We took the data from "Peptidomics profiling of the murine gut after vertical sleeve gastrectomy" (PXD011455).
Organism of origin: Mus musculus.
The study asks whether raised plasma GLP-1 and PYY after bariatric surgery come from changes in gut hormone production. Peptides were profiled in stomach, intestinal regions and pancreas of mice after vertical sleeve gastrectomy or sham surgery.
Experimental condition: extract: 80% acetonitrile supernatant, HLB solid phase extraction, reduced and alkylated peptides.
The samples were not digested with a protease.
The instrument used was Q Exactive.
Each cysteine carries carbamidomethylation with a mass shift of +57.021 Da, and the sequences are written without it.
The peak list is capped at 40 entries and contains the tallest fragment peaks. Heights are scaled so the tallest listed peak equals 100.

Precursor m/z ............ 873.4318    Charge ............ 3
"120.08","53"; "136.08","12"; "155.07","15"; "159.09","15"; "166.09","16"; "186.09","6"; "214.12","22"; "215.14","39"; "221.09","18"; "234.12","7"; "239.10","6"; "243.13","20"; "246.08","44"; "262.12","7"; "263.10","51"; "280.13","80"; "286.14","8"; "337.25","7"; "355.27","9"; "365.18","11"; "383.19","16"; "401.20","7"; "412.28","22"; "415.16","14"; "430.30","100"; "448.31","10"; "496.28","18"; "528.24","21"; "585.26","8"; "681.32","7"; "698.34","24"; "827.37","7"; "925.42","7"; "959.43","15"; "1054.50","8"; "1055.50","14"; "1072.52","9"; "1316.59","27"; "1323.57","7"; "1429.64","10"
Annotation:
ion	m/z
y1 +F	166.09
y2 +N	280.13
b2 +EI	243.13
b4 +AS	401.20
b9	959.43
b10 +I	1072.52
b12 +DE	1316.59
y2-H2O	262.12
y2-NH3	263.10
b4-H2O	383.19
b5-H2O	496.28
b8-H2O	827.37
b10-H2O	1054.50
b10-NH3	1055.50
a2	215.14
internal-NA	186.09
internal-VN	214.12
internal-ADV	286.14
internal-NNAD	415.16
imm. F	120.08
Peptide: EIASLDSENIDEILNNADVALVNF [high]
Precursor error: -0.9 ppm; Cleavages seen: 7 of 23; Protein match: Endoplasmic reticulum resident protein 44 (Erp44, Q9D1Q6); Species: Mus musculus